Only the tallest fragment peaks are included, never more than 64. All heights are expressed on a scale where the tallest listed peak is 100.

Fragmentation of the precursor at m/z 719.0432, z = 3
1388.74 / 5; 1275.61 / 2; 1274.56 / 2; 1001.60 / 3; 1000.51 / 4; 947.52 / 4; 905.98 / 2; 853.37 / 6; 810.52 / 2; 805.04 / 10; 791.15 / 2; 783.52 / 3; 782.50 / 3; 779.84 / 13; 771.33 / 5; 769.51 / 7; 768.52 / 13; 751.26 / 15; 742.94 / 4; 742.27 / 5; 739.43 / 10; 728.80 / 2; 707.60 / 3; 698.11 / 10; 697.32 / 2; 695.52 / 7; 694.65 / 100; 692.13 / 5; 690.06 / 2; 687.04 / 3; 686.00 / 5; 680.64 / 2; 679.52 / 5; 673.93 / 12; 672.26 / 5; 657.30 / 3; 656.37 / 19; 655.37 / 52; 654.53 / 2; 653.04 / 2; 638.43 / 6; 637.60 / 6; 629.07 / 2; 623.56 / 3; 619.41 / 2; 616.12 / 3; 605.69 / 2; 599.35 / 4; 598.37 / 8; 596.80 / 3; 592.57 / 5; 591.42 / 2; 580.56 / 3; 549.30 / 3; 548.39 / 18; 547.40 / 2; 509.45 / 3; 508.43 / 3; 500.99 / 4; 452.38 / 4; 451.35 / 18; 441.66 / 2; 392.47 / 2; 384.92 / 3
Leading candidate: [TMTpro]-SLNYW[Dioxidation]C[Carbamidomethyl]NLLGM[Oxidation]K[TMTpro] (confidence 0.90)
Precursor mass error: -1.0 ppm
Share of listed intensity explained: 57%
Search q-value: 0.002
Taxon: Homo sapiens
Stretches of unproven order: S1-N3, C6-N7
Peaks accounted for:
1388.74 / 5 = unknown; 1275.61 / 2 = b7 M+1; 1274.56 / 2 = b7; 1001.60 / 3 = b5 M+1; 1000.51 / 4 = b5; 947.52 / 4 = unknown; 905.98 / 2 = unknown; 853.37 / 6 = unknown; 810.52 / 2 = unknown; 805.04 / 10 = unknown; 791.15 / 2 = unknown; 783.52 / 3 = unknown; 782.50 / 3 = b4; 779.84 / 13 = b10++; 771.33 / 5 = unknown; 769.51 / 7 = y4 M+1; 768.52 / 13 = y4; 751.26 / 15 = b9++; 742.94 / 4 = unknown; 742.27 / 5 = unknown; 739.43 / 10 = unknown; 728.80 / 2 = unknown; 707.60 / 3 = unknown; 698.11 / 10 = unknown; 697.32 / 2 = unknown; 695.52 / 7 = unknown; 694.65 / 100 = b8++; 692.13 / 5 = unknown; 690.06 / 2 = unknown; 687.04 / 3 = unknown; 686.00 / 5 = unknown; 680.64 / 2 = unknown; 679.52 / 5 = unknown; 673.93 / 12 = unknown; 672.26 / 5 = unknown; 657.30 / 3 = unknown; 656.37 / 19 = y3 M+1; 655.37 / 52 = y3; 654.53 / 2 = unknown; 653.04 / 2 = unknown; 638.43 / 6 = unknown; 637.60 / 6 = unknown; 629.07 / 2 = unknown; 623.56 / 3 = unknown; 619.41 / 2 = b3; 616.12 / 3 = unknown; 605.69 / 2 = unknown; 599.35 / 4 = y2 M+1; 598.37 / 8 = y2; 596.80 / 3 = unknown; 592.57 / 5 = unknown; 591.42 / 2 = a3; 580.56 / 3 = unknown; 549.30 / 3 = unknown; 548.39 / 18 = unknown; 547.40 / 2 = unknown; 509.45 / 3 = unknown; 508.43 / 3 = unknown; 500.99 / 4 = unknown; 452.38 / 4 = y1 M+1; 451.35 / 18 = y1; 441.66 / 2 = unknown; 392.47 / 2 = unknown; 384.92 / 3 = unknown

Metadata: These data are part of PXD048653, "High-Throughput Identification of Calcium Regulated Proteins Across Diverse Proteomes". The sample is from Homo sapiens. Sample details: strain: HEK293T; material: cell lysate, soluble fraction after heating; treatment: thermal gradient 42-62 °C (PISA); fraction: 2. Enzyme: trypsin. Fragmentation: CID; instrument: Orbitrap Eclipse. Expect fragment mass errors of up to 0.5 m/z.